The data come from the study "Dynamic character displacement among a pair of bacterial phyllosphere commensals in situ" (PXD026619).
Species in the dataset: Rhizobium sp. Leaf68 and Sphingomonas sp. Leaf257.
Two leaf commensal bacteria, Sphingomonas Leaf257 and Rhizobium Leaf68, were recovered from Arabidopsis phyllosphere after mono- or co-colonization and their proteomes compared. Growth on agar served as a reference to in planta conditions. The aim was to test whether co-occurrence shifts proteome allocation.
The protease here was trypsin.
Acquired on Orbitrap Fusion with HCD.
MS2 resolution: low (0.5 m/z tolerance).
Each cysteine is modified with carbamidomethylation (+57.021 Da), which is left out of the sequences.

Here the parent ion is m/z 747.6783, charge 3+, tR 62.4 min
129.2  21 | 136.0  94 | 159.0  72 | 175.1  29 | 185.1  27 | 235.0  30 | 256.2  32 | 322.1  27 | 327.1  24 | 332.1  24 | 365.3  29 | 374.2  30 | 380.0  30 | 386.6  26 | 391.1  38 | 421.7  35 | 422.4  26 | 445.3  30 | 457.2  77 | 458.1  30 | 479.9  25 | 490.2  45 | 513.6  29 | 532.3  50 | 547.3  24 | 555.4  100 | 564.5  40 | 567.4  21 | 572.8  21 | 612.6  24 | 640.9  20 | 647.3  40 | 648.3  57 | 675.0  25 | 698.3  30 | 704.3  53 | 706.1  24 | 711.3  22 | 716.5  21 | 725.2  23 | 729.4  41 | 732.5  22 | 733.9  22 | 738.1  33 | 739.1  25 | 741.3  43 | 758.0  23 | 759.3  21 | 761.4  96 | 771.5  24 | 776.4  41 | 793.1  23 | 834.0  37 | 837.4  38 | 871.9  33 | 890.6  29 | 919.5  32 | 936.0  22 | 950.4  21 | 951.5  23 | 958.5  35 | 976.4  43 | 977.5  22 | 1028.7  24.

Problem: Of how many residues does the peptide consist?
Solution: Number of residues: 22.

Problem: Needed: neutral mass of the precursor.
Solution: 2240.013 Da, i.e. (m/z − 1.00728) × 3.

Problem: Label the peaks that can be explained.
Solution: {"175.1": "y1", "374.2": "y3", "445.3": "y4", "532.3": "y5", "647.3": "y6", "704.3": "y7", "761.4": "y8", "919.5": "y10", "976.4": "y11", "322.1": "b3", "741.3": "b14^2+", "572.8": "y12-H2O^2+", "951.5": "y19-H2O^2+", "391.1": "b4-H2O", "950.4": "a9", "136.0": "imm Y", "977.5": "y11 iso1"}

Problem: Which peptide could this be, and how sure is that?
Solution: SAYSVLQNDTWGGTGGDSAAQR (99%)